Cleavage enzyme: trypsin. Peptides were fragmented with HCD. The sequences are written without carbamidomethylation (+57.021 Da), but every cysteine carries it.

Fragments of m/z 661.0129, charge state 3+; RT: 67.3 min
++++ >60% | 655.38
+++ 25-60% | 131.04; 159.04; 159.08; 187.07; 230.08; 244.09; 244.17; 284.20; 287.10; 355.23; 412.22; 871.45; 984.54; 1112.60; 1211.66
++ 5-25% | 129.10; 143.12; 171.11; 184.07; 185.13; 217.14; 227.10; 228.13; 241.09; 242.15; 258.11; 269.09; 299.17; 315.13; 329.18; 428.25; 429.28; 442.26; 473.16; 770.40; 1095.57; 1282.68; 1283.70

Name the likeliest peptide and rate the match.
#1 (carb)-DAGEGLLAVQITDPEGKPK - almost certain

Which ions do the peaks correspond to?
y2 = 244.17, y4 = 429.28, y6 = 655.38, y7 = 770.40, y8 = 871.45, y9 = 984.54, y10 = 1112.60, y11 = 1211.66, b1 = 159.04, b2 = 230.08, b3 = 287.10, b5 = 473.16, y1-18 = 129.10, y3-17 = 355.23, y10-17 = 1095.57, b3-18 = 269.09, a1 = 131.04, GL-28 internal = 143.12, GE-28 internal = 159.08, GL internal = 171.11, LA internal = 185.13, GE internal = 187.07, PE internal = 227.10, VQ internal = 228.13, QI internal = 242.15, GEG internal = 244.09, AGE internal = 258.11, GLL internal = 284.20, AVQ internal = 299.17, AGEG internal = 315.13, PEGK internal = 412.22, VQIT internal = 442.26

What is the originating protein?
Filamin-A (FLNA, P21333), residues 1574 to 1592.